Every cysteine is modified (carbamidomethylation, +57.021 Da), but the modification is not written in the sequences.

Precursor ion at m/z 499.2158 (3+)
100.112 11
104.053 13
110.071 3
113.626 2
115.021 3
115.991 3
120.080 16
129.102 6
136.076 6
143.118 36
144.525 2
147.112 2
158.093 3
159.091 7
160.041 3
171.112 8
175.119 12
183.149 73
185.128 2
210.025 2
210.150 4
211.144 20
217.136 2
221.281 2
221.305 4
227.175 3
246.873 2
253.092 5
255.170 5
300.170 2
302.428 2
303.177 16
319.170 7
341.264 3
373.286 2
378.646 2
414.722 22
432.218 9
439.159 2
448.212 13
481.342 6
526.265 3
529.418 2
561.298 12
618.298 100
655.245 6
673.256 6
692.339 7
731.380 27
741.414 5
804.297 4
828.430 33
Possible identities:
1. DHGESFMMLESGR	99%
Calculated monoisotopic mass: 1494.6231 Da
Share of listed intensity explained: 20%
Bonds covered: 8 of 12
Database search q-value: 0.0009
Peak assignments:
100.112 11 none
104.053 13 imm. M
110.071 3 imm. H
113.626 2 none
115.021 3 none
115.991 3 none
120.080 16 imm. F
129.102 6 none
136.076 6 none
143.118 36 none
144.525 2 none
147.112 2 none
158.093 3 y1-NH3
159.091 7 none
160.041 3 none
171.112 8 none
175.119 12 y1
183.149 73 none
185.128 2 none
210.025 2 none
210.150 4 none
211.144 20 none
217.136 2 none
221.281 2 none
221.305 4 none
227.175 3 none
246.873 2 none
253.092 5 b2
255.170 5 none
300.170 2 none
302.428 2 none
303.177 16 none
319.170 7 y3
341.264 3 none
373.286 2 none
378.646 2 none
414.722 22 none
432.218 9 none
439.159 2 b4
448.212 13 y4
481.342 6 none
526.265 3 none
529.418 2 none
561.298 12 y5
618.298 100 none
655.245 6 b6-H2O
673.256 6 b6
692.339 7 y6
731.380 27 none
741.414 5 none
804.297 4 b7
828.430 33 none

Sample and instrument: The proteins underwent trypsin digestion. Mass spectrometer used: Orbitrap Fusion. Note that fragments of known charge are reported as if singly charged.